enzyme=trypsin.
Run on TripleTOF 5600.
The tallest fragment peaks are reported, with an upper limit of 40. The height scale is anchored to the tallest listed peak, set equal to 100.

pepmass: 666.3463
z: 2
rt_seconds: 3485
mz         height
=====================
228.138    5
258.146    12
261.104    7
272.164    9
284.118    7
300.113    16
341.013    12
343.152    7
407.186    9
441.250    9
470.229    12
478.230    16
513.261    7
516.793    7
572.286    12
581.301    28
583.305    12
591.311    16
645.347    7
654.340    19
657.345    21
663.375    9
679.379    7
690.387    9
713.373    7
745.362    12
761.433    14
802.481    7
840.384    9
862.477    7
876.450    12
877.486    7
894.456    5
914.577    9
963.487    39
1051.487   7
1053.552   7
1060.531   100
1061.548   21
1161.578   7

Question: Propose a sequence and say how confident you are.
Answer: GLTPSDAVLAMEK
Reliability: 99%
Lower-ranked matches: none found

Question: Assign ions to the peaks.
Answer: y4 at 478.230, y5 at 591.311, y6 at 690.387, y7 at 761.433, y8 at 876.450, y9 at 963.487, y10 at 1060.531, y11 at 1161.578, y11++ at 581.301, b3 at 272.164, y2-H2O at 258.146, y11-H2O++ at 572.286, prec-H2O++ at 657.345, int. PSDAV at 470.229, int. PSDAVL at 583.305

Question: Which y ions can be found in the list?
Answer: y4, y5, y6, y7, y8, y9, y10 and y11.

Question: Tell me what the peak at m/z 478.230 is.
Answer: The signal at m/z 478.230 is annotated y4: the last 4 residues (AMEK), charge 1+.

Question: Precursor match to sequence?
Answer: Referenced to the computed m/z of 666.3474, the error is -1.7 ppm.